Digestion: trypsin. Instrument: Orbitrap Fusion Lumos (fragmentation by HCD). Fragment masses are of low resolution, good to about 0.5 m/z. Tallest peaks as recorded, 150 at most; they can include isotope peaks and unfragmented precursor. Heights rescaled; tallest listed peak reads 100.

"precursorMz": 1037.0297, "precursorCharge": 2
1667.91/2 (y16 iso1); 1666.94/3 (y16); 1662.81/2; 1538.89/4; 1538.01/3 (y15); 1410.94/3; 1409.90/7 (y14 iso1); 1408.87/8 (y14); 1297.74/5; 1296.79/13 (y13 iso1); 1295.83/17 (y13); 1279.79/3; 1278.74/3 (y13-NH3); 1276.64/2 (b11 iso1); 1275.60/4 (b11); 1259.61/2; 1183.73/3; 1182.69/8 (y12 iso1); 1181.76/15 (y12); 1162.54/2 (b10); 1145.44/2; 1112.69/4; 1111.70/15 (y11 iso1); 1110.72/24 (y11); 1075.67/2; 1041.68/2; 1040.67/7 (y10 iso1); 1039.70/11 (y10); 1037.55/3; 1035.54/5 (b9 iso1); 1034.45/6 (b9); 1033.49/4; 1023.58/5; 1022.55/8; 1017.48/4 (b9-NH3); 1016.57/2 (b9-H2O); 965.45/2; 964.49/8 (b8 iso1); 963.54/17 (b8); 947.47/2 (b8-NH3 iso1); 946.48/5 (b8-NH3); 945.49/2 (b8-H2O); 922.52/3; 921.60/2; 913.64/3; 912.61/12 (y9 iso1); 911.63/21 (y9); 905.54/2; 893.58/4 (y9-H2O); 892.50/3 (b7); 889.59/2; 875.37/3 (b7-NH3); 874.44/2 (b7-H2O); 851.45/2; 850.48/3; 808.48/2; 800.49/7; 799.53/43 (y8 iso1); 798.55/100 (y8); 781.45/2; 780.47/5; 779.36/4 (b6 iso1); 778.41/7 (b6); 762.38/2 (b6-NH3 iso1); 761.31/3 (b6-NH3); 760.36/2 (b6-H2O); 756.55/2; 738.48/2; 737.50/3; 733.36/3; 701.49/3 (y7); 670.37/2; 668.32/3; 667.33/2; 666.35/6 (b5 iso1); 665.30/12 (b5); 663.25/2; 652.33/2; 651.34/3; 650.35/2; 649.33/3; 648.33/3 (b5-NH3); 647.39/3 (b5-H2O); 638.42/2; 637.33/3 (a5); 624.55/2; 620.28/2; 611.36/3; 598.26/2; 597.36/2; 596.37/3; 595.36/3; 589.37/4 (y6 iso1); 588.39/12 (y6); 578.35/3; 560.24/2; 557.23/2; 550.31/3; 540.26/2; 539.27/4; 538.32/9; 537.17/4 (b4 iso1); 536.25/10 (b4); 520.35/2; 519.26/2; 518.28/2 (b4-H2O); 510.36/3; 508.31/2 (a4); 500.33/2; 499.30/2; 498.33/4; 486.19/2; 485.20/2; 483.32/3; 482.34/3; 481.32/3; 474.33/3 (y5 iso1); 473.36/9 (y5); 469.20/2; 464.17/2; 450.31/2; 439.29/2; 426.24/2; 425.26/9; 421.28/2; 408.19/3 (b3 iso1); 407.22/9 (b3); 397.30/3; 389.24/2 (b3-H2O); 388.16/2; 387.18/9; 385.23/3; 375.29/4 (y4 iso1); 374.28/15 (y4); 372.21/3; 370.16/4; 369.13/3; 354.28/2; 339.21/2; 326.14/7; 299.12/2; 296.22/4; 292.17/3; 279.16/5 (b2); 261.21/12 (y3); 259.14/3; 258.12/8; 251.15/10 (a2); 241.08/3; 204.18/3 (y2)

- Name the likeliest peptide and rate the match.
  1. DYQEELNAAQIPIDVLGGK [near certain]

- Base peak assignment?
  The signal at m/z 798.55 is annotated y8: the last 8 residues (PIDVLGGK), charge 1+.

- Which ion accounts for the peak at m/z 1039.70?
  m/z 1039.70 corresponds to y10, i.e. the last 10 residues (QIPIDVLGGK), charge 1+.

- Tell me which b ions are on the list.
  b2, b3, b4, b5, b6, b7, b8, b9, b10 and b11.